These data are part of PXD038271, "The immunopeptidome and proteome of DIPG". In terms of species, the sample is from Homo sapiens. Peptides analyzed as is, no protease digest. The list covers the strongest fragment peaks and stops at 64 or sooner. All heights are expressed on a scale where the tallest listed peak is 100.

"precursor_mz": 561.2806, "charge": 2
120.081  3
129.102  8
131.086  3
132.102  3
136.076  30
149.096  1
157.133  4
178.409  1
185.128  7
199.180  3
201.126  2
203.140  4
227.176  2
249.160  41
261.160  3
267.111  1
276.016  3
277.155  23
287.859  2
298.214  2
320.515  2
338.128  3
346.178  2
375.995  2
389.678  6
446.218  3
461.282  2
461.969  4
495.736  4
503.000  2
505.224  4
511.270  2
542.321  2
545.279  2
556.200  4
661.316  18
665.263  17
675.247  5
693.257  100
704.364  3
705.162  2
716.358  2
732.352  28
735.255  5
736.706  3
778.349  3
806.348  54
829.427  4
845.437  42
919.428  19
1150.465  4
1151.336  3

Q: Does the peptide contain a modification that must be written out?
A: No, none.

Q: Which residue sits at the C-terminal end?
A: Leucine or isoleucine [L/I].

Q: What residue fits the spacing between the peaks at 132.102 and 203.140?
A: Gap: 71.038 | Match: alanine (A) | Residue mass: 71.037

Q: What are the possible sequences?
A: HEDSSHIIAL
Estimated confidence: secure

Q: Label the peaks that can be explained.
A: 132.102 -> y1+, 185.128 -> y2-H2O+, 203.140 -> y2+, 267.111 -> b2+, 298.214 -> y3-H2O+, 338.128 -> b6-H2O++, 495.736 -> b9++, 556.200 -> b5+, 665.263 -> a6+, 675.247 -> b6-H2O+, 693.257 -> b6+, 778.349 -> a7+, 806.348 -> b7+, 919.428 -> b8+

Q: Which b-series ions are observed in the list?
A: b2, b5, b6, b7, b8 and b9.

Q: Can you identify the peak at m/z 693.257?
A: Assignment for m/z 693.257: b6+, i.e. the first 6 residues (HEDSSH), charge 1+.

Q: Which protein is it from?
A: Small G protein signaling modulator 2 (SGSM2, O43147), residues 34 to 43.